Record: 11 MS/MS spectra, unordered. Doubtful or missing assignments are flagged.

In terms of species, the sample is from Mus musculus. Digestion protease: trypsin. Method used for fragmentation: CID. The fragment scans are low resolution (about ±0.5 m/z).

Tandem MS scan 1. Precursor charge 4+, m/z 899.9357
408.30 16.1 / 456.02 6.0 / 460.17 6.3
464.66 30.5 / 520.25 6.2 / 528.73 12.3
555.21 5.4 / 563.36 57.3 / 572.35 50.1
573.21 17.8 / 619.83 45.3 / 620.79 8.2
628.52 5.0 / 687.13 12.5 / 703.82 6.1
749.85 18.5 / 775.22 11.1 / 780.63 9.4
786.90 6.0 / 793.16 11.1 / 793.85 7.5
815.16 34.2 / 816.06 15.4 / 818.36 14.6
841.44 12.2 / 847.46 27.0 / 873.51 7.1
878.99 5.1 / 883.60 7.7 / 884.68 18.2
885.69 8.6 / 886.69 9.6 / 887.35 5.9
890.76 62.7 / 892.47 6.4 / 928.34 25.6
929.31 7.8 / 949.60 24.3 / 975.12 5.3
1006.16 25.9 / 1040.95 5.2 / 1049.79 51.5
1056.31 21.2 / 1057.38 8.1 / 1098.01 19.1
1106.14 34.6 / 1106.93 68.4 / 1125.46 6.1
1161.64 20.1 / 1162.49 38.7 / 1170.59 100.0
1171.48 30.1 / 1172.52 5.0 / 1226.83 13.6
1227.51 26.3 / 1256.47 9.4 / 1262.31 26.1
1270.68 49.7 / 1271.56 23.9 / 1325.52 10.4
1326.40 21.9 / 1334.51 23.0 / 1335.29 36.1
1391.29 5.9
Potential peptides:
1. (tmt)-ETLNQLQSLQNSLEC(cam)AMETTEEQTRQER picked at isotope +1: 0.99
Assignments: 1170.59 y19^2, 1106.93 y18^2, 1049.79 y17^2, 572.35 b8^2, 1270.68 y21^2, 815.16 b5, 464.66 b6^2, 847.46 y21^3, 1227.51 y20^2, 1006.16 y16^2, 928.34 b6, 949.60 y15^2, 1334.51 y22^2, 1056.31 b7, 749.85 b11^2, 884.68 y14^2, 816.06 b5 isotope, 818.36 y20^3, 687.13 b4, 528.73 b7^2, 1325.52 b21^2 or y22-18^2, 780.63 y19^3, 1256.47 b9, 1057.38 b7 isotope, 460.17 b2, 1125.46 b8-18, 703.82 y11^2, 1391.29 y23^2, 555.21 b3-18

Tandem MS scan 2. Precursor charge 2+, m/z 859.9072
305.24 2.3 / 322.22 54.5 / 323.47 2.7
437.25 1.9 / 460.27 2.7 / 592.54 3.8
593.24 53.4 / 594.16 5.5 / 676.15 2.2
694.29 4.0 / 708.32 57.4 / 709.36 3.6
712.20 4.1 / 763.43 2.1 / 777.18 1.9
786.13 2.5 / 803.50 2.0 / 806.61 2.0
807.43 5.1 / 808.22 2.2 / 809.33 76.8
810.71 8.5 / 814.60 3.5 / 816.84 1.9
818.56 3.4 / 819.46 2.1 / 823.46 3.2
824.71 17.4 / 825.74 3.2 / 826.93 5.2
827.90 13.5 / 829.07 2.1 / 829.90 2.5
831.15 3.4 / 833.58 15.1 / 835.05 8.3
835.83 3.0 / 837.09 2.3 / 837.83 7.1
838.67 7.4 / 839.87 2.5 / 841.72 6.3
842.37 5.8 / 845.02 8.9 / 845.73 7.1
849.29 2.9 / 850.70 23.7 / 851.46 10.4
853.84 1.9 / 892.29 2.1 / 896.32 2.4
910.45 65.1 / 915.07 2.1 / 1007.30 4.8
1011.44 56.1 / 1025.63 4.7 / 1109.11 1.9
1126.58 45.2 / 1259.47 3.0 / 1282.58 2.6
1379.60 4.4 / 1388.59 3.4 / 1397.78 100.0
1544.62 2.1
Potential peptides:
1. (tmt)-TFDTN(deam)SDGTIDFR: 0.99
Assignments: 1397.78 b11, 809.33 b5, 910.45 y8, 708.32 y6, 1011.44 b7, 322.22 y2, 593.24 b3, 1126.58 y10, 850.70 precursor-18^2, 594.16 b3 isotope, 1007.30 y9-18, 1025.63 y9, 1379.60 b11-18, 694.29 b4, 709.36 y6 isotope, 1388.59 y12, 823.46 y7, 460.27 b2-18, 1282.58 b10, 896.32 b6, 305.24 y2-17, 892.29 y8-18, 1544.62 b12, 437.25 y3

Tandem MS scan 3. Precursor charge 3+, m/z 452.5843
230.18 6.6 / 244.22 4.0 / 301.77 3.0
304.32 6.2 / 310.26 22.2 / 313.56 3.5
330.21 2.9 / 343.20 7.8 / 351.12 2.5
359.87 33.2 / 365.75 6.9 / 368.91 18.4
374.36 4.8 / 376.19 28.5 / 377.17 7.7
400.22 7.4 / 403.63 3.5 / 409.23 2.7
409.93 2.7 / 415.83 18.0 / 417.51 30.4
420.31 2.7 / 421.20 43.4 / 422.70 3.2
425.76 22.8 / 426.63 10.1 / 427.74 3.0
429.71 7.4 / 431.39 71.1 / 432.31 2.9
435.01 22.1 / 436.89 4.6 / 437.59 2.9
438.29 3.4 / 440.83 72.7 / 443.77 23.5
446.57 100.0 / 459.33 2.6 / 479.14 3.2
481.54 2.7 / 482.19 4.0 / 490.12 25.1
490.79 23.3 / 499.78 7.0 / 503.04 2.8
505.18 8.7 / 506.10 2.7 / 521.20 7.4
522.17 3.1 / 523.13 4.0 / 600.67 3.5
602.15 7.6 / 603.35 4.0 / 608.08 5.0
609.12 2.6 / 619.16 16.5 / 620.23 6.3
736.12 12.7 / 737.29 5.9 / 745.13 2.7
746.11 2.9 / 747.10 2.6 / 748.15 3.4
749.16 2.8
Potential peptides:
1. (tmt)-YQSQNEK(tmt) picked at isotope +1: 0.99
Assignments: 359.87 b4-18^2, 417.51 y5^2, 376.19 y1, 490.12 b6^2, 425.76 b5^2, 310.26 y3^2, 368.91 b4^2, 619.16 y3, 736.12 b4, 505.18 y2, 377.17 y1 isotope, 521.20 b2, 620.23 y3 isotope, 737.29 b4 isotope, 522.17 b2 isotope, 506.10 y2 isotope

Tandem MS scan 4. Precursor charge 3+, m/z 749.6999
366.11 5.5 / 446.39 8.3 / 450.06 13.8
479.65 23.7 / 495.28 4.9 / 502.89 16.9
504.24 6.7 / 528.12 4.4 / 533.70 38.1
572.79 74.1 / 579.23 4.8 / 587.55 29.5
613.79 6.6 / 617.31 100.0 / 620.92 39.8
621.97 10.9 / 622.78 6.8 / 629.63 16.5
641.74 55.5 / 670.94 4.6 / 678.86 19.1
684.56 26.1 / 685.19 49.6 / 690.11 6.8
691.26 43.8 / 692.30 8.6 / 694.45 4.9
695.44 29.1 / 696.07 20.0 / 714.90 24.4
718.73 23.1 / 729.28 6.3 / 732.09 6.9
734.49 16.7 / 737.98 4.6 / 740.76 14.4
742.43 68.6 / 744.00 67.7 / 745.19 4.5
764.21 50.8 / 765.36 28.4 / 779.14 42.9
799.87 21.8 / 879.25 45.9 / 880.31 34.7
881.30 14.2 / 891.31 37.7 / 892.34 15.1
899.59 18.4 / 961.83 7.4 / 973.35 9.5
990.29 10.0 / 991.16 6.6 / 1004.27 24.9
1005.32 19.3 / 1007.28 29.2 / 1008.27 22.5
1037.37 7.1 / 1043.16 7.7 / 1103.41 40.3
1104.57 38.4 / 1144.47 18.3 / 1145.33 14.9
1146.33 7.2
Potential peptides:
1. (tmt)-SSTADAELVHQN(deam)GQEFQR: 0.98
Assignments: 572.79 y9^2, 742.43 b12^2, 764.21 y6, 685.19 b11^2, 879.25 y7, 691.26 b5, 779.14 y13^2, 1103.41 b9, 620.92 b10^2, 891.31 b7, 1007.28 y8, 765.36 y6 isotope, 1004.27 b8, 1008.27 y8 isotope, 1005.32 b8 isotope, 678.86 y11^2, 899.59 b15^2, 1144.47 y9, 892.34 b7 isotope, 1145.33 y9 isotope, 450.06 y3, 990.29 y8-17, 973.35 b16^2, 692.30 b5 isotope, 1037.37 b17^2, 690.11 y5-17, 504.24 y8^2, 991.16 y8-17 isotope, 579.23 y4

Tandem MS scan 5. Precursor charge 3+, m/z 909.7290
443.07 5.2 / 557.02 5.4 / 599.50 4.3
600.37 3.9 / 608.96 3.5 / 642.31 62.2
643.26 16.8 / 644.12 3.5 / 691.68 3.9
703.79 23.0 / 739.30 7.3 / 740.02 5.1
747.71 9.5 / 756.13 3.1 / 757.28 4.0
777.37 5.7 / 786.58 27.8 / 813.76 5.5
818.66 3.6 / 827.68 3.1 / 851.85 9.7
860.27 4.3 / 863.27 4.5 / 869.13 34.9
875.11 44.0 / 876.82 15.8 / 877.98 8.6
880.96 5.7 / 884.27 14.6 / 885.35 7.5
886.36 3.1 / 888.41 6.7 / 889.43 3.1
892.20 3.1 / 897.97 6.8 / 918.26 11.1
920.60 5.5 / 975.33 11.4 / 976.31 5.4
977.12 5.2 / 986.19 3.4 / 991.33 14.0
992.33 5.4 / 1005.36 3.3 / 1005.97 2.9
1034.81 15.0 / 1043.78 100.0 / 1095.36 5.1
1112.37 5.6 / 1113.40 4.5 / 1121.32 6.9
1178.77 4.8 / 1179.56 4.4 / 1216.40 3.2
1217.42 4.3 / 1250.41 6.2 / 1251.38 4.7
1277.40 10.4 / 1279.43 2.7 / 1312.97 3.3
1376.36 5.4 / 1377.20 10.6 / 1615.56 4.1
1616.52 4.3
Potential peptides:
1. (tmt)-ASETEEN(deam)GSDSFMHSMDPQLER: 0.85
Assignments: 1043.78 b17^2, 642.31 y5, 869.13 y15^2, 643.26 y5 isotope, 876.82 b14^2, 1034.81 b17-18^2 or b17-17^2, 991.33 b7, 975.33 y8, 1277.40 b21^2, 888.41 y7, 1250.41 b10, 1112.37 y9, 920.60 b15^2, 976.31 y8 isotope, 992.33 b7 isotope, 1251.38 b10 isotope, 1113.40 y9 isotope, 1616.52 b13 isotope, 1615.56 b13, 757.28 y6, 889.43 y7 isotope

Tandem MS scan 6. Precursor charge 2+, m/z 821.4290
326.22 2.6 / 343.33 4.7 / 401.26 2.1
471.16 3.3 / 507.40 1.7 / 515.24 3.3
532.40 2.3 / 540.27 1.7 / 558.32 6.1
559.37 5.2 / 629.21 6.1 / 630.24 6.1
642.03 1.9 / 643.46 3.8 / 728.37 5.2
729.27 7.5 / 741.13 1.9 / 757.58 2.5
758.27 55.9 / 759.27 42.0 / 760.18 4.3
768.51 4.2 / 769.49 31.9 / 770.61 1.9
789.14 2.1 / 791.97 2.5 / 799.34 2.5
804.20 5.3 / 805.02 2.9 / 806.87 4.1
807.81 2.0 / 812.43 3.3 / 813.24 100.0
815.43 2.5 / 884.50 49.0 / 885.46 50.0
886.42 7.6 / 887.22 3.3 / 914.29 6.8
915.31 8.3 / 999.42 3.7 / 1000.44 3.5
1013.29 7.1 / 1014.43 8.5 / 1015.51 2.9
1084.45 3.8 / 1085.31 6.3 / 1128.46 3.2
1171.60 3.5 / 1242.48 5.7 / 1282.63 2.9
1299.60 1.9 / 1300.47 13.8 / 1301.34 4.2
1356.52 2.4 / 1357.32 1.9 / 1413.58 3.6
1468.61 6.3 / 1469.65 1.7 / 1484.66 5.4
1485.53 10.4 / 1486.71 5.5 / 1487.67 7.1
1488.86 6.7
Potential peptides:
1. (tmt)-GNNQDGVVASQPAR: 0.99
Assignments: 813.24 precursor-17^2, 758.27 b5, 884.50 y9, 1013.29 b8, 914.29 b7, 629.21 y6, 558.32 y5, 728.37 y7, 1084.45 b9, 999.42 y10, 1171.60 b10, 471.16 y4, 515.24 b3, 812.43 precursor-18^2, 1282.63 b11-17, 326.22 y3-17, 815.43 b6, 401.26 b2, 1299.60 b11

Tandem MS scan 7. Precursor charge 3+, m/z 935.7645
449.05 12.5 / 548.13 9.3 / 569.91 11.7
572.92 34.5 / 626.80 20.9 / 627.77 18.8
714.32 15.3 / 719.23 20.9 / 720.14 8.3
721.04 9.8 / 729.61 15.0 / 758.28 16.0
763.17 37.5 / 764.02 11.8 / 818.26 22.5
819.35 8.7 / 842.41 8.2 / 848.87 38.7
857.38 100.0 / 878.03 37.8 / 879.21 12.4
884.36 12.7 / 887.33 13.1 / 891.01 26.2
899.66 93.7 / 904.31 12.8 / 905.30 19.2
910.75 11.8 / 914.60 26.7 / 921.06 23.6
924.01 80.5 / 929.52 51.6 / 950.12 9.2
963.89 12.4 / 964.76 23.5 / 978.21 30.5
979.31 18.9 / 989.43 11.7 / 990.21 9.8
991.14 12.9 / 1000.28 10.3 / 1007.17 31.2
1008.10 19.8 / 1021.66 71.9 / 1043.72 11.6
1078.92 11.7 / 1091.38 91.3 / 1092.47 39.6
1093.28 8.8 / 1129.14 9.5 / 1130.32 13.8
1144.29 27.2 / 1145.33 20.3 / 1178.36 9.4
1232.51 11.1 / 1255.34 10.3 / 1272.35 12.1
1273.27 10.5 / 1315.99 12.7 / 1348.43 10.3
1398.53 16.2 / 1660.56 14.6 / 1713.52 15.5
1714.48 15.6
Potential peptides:
1. (tmt)-LC(cam)SEVC(cam)LPGTWQHEDNTVNC(cam)R picked at isotope +1: 0.99
Assignments: 857.38 y14^2, 899.66 b13^2, 1091.38 b7, 1021.66 b15^2, 929.52 precursor-18^3, 1092.47 b7 isotope, 878.03 y7, 763.17 y6, 572.92 y9^2, 1007.17 y8, 978.21 b6, 1144.29 y9, 818.26 b5, 719.23 b4, 1145.33 y9 isotope, 1008.10 y8 isotope, 979.31 b6 isotope, 1714.48 y14 isotope, 1713.52 y14, 729.61 y11^2, 1660.56 b12, 1315.99 b20^2, 449.05 y3, 879.21 y7 isotope, 963.89 b14^2, 1272.35 y10, 764.02 y6 isotope, 1078.92 b16^2, 1043.72 y17^2, 1273.27 y10 isotope, 1255.34 y10-17, 1129.14 b17^2, 1178.36 b18^2, 548.13 y4, 819.35 b5 isotope, 720.14 b4 isotope

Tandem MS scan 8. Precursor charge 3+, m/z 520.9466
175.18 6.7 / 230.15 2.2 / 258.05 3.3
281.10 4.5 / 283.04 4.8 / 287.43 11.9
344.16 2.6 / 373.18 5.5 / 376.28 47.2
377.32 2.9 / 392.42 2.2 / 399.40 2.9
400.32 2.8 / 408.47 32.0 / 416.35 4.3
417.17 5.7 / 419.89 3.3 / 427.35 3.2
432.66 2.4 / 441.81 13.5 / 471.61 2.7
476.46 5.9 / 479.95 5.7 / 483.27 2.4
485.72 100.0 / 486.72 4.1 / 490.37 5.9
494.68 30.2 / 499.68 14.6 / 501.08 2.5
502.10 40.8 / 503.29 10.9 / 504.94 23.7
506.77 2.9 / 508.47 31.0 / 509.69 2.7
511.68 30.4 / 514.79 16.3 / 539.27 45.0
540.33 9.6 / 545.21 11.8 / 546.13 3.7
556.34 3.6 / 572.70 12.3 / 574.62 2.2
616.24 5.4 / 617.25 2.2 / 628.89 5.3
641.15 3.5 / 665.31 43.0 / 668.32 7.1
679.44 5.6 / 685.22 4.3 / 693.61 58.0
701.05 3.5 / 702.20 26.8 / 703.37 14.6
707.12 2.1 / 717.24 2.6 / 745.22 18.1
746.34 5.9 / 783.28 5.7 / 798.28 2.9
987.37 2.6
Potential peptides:
1. (tmt)-GEEAELERLER picked at isotope +1: 0.99
Assignments: 693.61 b10^2, 408.47 y6^2, 508.47 y8^2, 494.68 b7^2, 702.20 y5, 745.22 b5, 514.79 precursor-18^3, 703.37 y5 isotope, 499.68 y8-17^2 or y8-18^2, 572.70 y9^2 or b8^2, 287.43 y4^2 or b1, 545.21 b3, 175.18 y1, 746.34 b5 isotope, 417.17 y3, 373.18 b5^2, 616.24 b4, 416.35 b2, 546.13 b3 isotope, 987.37 b7, 617.25 b4 isotope

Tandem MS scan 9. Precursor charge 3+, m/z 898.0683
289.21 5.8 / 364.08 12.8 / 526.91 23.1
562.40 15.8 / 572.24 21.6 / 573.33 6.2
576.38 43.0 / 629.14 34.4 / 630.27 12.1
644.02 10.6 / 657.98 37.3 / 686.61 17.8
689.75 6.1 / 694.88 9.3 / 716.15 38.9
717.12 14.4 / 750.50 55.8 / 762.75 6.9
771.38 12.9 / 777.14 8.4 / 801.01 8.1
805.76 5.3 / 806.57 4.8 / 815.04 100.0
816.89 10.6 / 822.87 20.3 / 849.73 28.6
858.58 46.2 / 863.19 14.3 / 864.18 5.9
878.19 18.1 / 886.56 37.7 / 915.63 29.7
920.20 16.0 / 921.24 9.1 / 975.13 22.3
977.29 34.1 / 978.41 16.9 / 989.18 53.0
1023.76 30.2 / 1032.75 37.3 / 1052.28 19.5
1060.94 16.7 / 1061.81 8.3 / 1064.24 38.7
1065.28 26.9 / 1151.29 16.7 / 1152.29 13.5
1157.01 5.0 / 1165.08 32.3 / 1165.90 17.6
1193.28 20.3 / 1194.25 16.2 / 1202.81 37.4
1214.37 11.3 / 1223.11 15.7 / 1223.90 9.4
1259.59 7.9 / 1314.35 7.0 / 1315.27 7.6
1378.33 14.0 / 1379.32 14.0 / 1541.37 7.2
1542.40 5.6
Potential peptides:
1. (tmt)-Q(-nh3)DHPSSMGVYGQESGGFSGPGENR: 0.65
Assignments: 815.04 b13^2, 750.50 b12^2, 989.18 b17^2, 858.58 b14^2, 576.38 b9^2, 716.15 y7, 1064.24 y11, 886.56 b15^2, 1202.81 b22^2, 657.98 b10^2, 1032.75 b18^2, 629.14 y6, 977.29 y10, 1023.76 b18-18^2 or b18-17^2, 915.63 b16^2, 1065.28 y11 isotope, 526.91 b8^2, 572.24 y5, 1193.28 y12, 1052.28 b8, 878.19 b15-17^2 or b15-18^2, 686.61 b11^2, 978.41 y10 isotope, 1060.94 b19^2, 1151.29 b9, 1194.25 y12 isotope, 920.20 y9, 717.12 y7 isotope, 863.19 y8, 1378.33 y14, 1379.32 y14 isotope, 1152.29 b9 isotope, 771.38 y15^2, 630.27 y6 isotope, 921.24 y9 isotope, 777.14 b5, 1259.59 b23^2, 1541.37 y15, 1314.35 b10, 573.33 y5 isotope, 689.75 y14^2, 1542.40 y15 isotope, 805.76 b13-18^2

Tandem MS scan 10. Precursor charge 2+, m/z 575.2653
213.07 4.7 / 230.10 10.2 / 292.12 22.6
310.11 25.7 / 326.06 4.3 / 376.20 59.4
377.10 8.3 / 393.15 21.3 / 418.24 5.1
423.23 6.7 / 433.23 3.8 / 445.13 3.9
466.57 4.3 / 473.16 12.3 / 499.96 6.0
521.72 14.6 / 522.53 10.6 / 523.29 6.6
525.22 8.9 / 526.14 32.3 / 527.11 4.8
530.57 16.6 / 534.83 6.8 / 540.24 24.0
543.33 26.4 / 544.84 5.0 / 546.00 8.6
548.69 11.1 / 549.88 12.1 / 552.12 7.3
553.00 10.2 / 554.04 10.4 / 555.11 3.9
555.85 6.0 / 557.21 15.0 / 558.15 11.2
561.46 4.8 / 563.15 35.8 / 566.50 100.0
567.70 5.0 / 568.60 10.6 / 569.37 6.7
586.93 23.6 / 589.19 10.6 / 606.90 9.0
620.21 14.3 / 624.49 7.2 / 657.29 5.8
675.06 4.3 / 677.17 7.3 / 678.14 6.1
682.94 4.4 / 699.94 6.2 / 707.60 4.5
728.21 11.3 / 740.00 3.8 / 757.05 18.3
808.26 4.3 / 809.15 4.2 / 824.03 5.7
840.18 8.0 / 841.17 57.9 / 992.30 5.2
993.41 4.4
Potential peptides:
1. (tmt)-YGLNM(ox)C(triox)R: 0.90
Assignments: 566.50 precursor-18^2, 563.15 b3, 586.93 y4, 393.15 b1, 757.05 y6, 473.16 y3, 677.17 b4, 326.06 y2

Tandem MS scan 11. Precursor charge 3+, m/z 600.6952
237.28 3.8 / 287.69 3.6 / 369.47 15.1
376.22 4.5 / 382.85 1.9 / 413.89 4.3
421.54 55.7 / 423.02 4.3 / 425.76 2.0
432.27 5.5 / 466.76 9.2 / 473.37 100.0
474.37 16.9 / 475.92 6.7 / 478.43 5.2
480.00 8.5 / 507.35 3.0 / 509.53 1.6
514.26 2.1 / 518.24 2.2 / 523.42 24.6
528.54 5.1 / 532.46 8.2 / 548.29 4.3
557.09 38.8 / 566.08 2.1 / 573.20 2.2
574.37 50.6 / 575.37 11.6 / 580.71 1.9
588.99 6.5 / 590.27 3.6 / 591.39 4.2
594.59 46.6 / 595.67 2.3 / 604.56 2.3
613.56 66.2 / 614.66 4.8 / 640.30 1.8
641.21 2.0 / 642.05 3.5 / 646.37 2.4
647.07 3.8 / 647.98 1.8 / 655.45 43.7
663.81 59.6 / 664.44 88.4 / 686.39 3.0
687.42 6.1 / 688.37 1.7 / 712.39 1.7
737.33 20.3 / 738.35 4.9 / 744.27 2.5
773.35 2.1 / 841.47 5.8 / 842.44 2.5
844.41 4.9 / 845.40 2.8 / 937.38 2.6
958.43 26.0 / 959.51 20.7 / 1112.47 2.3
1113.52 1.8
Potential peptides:
1. (tmt)-ELTLSANPGITPK(tmt) picked at isotope +1: 0.99
Assignments: 473.37 y2, 664.44 y11^2, 613.56 b10^2, 663.81 b11^2, 421.54 y6^2, 574.37 y3, 594.59 precursor-18^3, 557.09 b9^2 or y9^2, 958.43 b7, 474.37 y2 isotope, 575.37 y3 isotope, 480.00 b7^2, 687.42 y4, 841.47 y6, 478.43 y7^2, 844.41 b6, 376.22 y1, 686.39 b4, 845.40 b6 isotope, 842.44 y6 isotope, 1112.47 b9, 573.20 b3, 773.35 b5, 688.37 y4 isotope